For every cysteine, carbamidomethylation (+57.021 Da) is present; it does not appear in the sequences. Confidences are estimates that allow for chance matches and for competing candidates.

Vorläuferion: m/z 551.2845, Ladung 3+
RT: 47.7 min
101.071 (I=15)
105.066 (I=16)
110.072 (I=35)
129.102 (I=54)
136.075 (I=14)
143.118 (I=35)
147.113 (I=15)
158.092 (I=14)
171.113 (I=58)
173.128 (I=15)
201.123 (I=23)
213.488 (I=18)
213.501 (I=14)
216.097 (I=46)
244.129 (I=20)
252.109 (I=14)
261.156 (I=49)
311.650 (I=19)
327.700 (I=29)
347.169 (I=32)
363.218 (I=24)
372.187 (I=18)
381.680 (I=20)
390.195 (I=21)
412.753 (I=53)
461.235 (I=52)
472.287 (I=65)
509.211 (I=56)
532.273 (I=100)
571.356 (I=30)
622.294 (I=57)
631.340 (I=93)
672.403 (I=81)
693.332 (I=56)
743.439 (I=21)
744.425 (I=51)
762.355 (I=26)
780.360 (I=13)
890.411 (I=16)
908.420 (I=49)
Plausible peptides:
- HNQELASQLVAAENK - 0.99
Chemical formula: C69H114N22O25 | Calculated mass: 1650.8325 Da | Precursor mass error: -0.5 ppm | Share of listed intensity explained: 71% | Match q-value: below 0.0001 | Organism: Mus musculus | Residues the ladder does not order: H1-N2, Q3-E4
Matched peaks:
101.071 (I=15) <imm Q>
105.066 (I=16) <?>
110.072 (I=35) <imm H>
129.102 (I=54) <y1-H2O>
136.075 (I=14) <?>
143.118 (I=35) <internal VA-CO>
147.113 (I=15) <y1>
158.092 (I=14) <?>
171.113 (I=58) <internal VA>
173.128 (I=15) <?>
201.123 (I=23) <?>
213.488 (I=18) <?>
213.501 (I=14) <?>
216.097 (I=46) <internal SQ>
244.129 (I=20) <y2-NH3>
252.109 (I=14) <b2>
261.156 (I=49) <y2>
311.650 (I=19) <b5 2+>
327.700 (I=29) <?>
347.169 (I=32) <b6 2+>
363.218 (I=24) <?>
372.187 (I=18) <y3-H2O>
381.680 (I=20) <b7-H2O 2+>
390.195 (I=21) <y3>
412.753 (I=53) <?>
461.235 (I=52) <y4>
472.287 (I=65) <?>
509.211 (I=56) <b4>
532.273 (I=100) <y5>
571.356 (I=30) <?>
622.294 (I=57) <b5>
631.340 (I=93) <y6>
672.403 (I=81) <?>
693.332 (I=56) <b6>
743.439 (I=21) <?>
744.425 (I=51) <y7>
762.355 (I=26) <b7-H2O>
780.360 (I=13) <b7>
890.411 (I=16) <b8-H2O>
908.420 (I=49) <b8>

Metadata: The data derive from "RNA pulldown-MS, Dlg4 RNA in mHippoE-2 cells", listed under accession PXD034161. Sample from Mus musculus. Recorded for this sample: strain: mHippoE-2; material: hippocampal cell line lysate; extract: RNA pulldown, streptavidin-agarose, biotin elution. The enzyme used for digestion was trypsin. The peptides were measured on Q Exactive HF.